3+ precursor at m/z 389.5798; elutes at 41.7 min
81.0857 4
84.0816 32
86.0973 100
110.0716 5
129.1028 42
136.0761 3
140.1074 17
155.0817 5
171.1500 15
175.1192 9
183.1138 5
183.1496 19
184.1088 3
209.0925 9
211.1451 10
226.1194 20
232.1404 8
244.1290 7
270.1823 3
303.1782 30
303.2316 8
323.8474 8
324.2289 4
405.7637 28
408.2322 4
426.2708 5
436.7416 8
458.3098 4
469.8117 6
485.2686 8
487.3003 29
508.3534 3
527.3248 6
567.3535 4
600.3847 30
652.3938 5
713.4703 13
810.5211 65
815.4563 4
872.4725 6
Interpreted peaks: 84.0816 = imm. K-17 | 86.0973 = imm. L/I | 175.1192 = y1 | 183.1496 = internal-PI-28 | 211.1451 = internal-PI | 232.1404 = y2 | 244.1290 = internal-DK | 303.1782 = y3 | 324.2289 = internal-PIL | 405.7637 = y7^2 | 426.2708 = internal-LK(prop)AG | 469.8117 = y8^2 | 487.3003 = y4 | 508.3534 = internal-PILK(prop) | 527.3248 = y9^2 | 567.3535 = b5 | 600.3847 = y5 | 713.4703 = y6 | 810.5211 = y7
Best candidate: IDKPILK(prop)AGR (highly likely, 90%)
Formula: C53H95N15O14
Calculated mass: 1165.7183 Da
Precursor mass error: -0.6 ppm
Matched intensity: 69%
Protein's organism: Homo sapiens

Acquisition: Organism(s): Homo sapiens. The enzyme used for digestion was trypsin. For these measurements the instrument was Q Exactive HF and fragmentation was done by HCD.